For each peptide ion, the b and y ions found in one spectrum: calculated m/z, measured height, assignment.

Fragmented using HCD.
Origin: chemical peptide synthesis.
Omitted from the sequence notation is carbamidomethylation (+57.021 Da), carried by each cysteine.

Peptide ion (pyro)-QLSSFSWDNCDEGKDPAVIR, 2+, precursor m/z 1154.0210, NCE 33
  1761.786  2.0 [y15]
  1752.681  2.0 [b15]
  1674.754  2.0 [y14]
  1488.675  7.0 [y13]
  1373.648  5.0 [y12]
  1259.605  4.0 [y11]
  1099.574  4.0 [y10]
  984.547  7.0 [y9]
  954.931  2.0 [y16++]
  881.397  4.0 [y15++]
  855.505  9.0 [y8]
  837.881  3.0 [y14++]
  798.483  1.0 [y7]
  744.841  2.0 [y13++]
  687.328  4.0 [y12++]
  670.388  8.0 [y6]
  633.288  5.0 [b6]
  630.306  2.0 [y11++]
  555.361  100.0 [y5]
  546.256  3.0 [b5]
  458.309  2.0 [y4]
  399.187  7.0 [b4]
  387.271  3.0 [y3]
  312.155  5.0 [b3]
  288.203  7.0 [y2]
  225.123  2.0 [b2]
  175.119  10.0 [y1]

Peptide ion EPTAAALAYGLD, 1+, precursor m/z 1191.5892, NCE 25
  1058.552  31.0 [b11]
  965.494  1.0 [y10]
  945.468  41.0 [b10]
  888.446  64.0 [b9]
  864.446  2.0 [y9]
  793.409  5.0 [y8]
  725.383  100.0 [b8]
  722.372  9.0 [y7]
  654.346  69.0 [b7]
  651.335  11.0 [y6]
  541.262  44.0 [b6]
  538.251  4.0 [y5]
  470.225  12.0 [b5]
  467.214  7.0 [y4]
  399.187  3.0 [b4]
  304.150  1.0 [y3]

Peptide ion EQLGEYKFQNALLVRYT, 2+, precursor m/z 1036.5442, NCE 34
  1814.980  12.0 [y15]
  1701.896  33.0 [y14]
  1515.832  38.0 [y12]
  1352.769  48.0 [y11]
  1224.674  100.0 [y10]
  1077.605  49.0 [y9]
  995.483  4.0 [b8]
  949.547  32.0 [y8]
  907.994  11.0 [y15++]
  895.483  5.0 [b15++]
  851.452  8.0 [y14++]
  835.504  23.0 [y7]
  764.466  20.0 [y6]
  758.420  9.0 [y12++]
  676.888  12.0 [y11++]
  651.382  27.0 [y5]
  557.257  8.0 [b5]
  538.298  20.0 [y4]
  439.230  30.0 [y3]
  428.214  6.0 [b4]
  371.193  7.0 [b3]
  258.108  56.0 [b2]

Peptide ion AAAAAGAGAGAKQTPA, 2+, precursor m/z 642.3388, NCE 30
  1097.570  34.0 [b14]
  1070.559  3.0 [y13]
  999.522  10.0 [y12]
  996.522  9.0 [b13]
  928.485  19.0 [y11]
  868.464  4.0 [b12]
  800.426  8.0 [y9]
  740.369  2.0 [b11]
  672.367  7.0 [y7]
  612.310  6.0 [b9]
  549.289  3.0 [b14++]
  544.309  5.0 [y5]
  541.273  3.0 [b8]
  498.765  2.0 [b13++]
  484.251  16.0 [b7]
  416.214  2.0 [y4]
  413.214  11.0 [b6]
  356.193  39.0 [b5]
  288.155  10.0 [y3]
  285.156  37.0 [b4]
  214.119  28.0 [b3]
  187.108  100.0 [y2]
  143.081  9.0 [b2]